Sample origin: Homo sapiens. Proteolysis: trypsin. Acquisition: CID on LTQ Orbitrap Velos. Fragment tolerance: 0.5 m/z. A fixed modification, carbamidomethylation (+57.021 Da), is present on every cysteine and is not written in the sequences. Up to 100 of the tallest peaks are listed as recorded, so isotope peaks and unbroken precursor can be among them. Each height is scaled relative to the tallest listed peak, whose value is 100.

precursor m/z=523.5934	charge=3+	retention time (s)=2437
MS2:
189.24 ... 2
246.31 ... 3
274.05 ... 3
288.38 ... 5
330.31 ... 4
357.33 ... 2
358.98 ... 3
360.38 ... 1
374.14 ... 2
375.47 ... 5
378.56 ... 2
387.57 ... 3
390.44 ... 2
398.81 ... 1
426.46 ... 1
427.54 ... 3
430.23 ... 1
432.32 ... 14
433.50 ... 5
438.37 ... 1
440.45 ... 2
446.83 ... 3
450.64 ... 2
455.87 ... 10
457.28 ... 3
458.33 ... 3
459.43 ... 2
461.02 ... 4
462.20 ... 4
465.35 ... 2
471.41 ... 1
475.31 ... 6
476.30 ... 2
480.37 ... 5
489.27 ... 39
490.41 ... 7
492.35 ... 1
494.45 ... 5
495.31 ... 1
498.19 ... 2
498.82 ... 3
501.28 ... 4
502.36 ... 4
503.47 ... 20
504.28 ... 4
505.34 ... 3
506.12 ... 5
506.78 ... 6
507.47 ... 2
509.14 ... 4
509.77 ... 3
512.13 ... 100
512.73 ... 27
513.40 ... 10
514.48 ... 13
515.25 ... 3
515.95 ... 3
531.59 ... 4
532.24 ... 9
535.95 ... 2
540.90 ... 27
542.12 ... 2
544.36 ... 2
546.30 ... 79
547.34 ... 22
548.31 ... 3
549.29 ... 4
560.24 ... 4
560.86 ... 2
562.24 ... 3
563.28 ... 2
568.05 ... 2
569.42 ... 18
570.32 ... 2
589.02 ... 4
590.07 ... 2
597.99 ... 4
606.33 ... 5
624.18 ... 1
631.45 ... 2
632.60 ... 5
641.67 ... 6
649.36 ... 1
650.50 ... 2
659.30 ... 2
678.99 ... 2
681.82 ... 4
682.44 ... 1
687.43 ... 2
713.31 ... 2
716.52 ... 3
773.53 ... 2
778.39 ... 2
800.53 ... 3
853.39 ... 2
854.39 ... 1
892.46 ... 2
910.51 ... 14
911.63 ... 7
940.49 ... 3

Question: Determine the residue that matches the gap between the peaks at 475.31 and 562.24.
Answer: For a gap of 86.93, the match is serine (S), with residue mass 87.03.

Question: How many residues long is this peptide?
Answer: Number of residues: 17.

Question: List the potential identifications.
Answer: QSSATSSFGGLGGGSVR[+14.0157]
ID confidence: very strong, 99%

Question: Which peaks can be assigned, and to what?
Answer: y2 = 288.38; y4 = 432.32; y4 13C = 433.50; b10^2 = 455.87; b5-H2O = 457.28; b5 = 475.31; b5 13C = 476.30; y5 = 489.27; y5 13C = 490.41; b11-H2O^2 = 503.47; b11^2 = 512.13; b12-H2O^2 or b12-NH3^2 = 532.24; b12^2 = 540.90; b6-H2O = 544.36; y6 = 546.30; y6 13C = 547.34; b6 = 562.24; b13^2 = 569.42; y8 = 716.52; y9 = 773.53; b9 = 853.39; b9 13C = 854.39; b10 = 910.51; b10 13C = 911.63

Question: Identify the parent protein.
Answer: Keratin, type I cytoskeletal 19 (KRT19, P08727), residues 8 to 24.